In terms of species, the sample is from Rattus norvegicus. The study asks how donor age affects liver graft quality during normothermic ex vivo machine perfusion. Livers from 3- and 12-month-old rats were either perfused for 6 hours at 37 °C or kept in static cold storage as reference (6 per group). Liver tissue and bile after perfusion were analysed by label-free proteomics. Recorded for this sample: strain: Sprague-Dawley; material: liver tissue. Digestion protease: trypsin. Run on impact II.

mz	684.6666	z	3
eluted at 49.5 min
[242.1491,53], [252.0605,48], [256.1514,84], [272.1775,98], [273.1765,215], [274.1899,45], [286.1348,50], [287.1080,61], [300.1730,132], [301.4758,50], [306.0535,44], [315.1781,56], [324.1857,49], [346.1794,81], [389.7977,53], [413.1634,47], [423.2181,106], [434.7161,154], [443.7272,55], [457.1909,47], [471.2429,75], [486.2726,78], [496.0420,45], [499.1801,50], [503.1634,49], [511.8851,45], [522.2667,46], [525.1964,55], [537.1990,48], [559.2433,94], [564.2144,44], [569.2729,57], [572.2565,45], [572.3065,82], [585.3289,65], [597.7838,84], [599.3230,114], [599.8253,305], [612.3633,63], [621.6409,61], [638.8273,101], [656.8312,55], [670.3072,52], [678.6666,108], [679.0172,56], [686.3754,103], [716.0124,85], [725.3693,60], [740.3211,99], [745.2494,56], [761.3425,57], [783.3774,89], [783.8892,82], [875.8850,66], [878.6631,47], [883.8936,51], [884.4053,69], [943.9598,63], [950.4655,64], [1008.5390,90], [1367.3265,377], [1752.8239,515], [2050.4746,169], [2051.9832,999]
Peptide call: LWSTDHDPEMVRPALER
Probability: 0.90
PTMs: none
Elemental formula: C89H138N26O28S
Theoretical neutral mass: 2050.9895 Da
Precursor mass error: -5.6 ppm
Intensity explained: 35%
Protein: Aldo-keto reductase family 1 member D1 (Akr1d1, P31210)
Protein positions: 87-103
Protein's organism: Rattus norvegicus
Stretches of unproven order: L1-W2, S3-D5, P8-E9, M10-R12, P13-R17
Fragment annotation: a2 = 272.1775 | b2 = 300.1730 | y8++ = 486.2726 | y5 = 585.3289 | y10++ = 599.3230 | y11++ = 656.8312 | precursor-H2O+++ = 678.6666 | y12++ = 725.3693 | b6 = 740.3211 | y15 = 1752.8239 | precursor = 2051.9832